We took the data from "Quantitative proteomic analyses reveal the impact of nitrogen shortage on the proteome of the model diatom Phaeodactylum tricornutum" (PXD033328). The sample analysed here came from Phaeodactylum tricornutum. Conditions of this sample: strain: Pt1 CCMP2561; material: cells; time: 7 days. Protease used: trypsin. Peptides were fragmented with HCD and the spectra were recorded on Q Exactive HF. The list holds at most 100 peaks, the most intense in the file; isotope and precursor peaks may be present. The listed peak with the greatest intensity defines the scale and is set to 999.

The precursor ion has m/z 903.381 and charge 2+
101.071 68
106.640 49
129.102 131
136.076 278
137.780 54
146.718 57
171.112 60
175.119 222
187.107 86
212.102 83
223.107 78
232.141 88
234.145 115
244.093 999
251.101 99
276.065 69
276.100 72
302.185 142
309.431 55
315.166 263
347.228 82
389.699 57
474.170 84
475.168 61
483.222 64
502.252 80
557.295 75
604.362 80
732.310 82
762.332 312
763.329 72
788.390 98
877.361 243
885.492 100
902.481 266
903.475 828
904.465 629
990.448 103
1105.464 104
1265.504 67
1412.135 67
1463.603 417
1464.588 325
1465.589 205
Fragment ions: a2 101.07, y1 175.12, y2 232.14, b3 244.09, C[+57.0215]D internal 276.07, PTC[+57.0215]D internal 474.17, y12^2+ 732.31, y6 762.33, y6 iso1 763.33, y7 877.36, y8 990.45, y9 1105.46, y10 1265.50, y12 1463.60
Best candidate: AGDVPTC[+57.0215]DLDC[+57.0215]QNQGR
Conf.: near certain
Mods: carbamidomethylation on C7 and carbamidomethylation on C11
Calculated monoisotopic mass: 1804.7468 Da
Intensity explained: 39%
Source protein: EGF-like domain-containing protein (PHATRDRAFT_45596, B7FY76)
Protein's organism: Phaeodactylum tricornutum
Order taken from the database: A1-D3, P5-T6, C11-Q14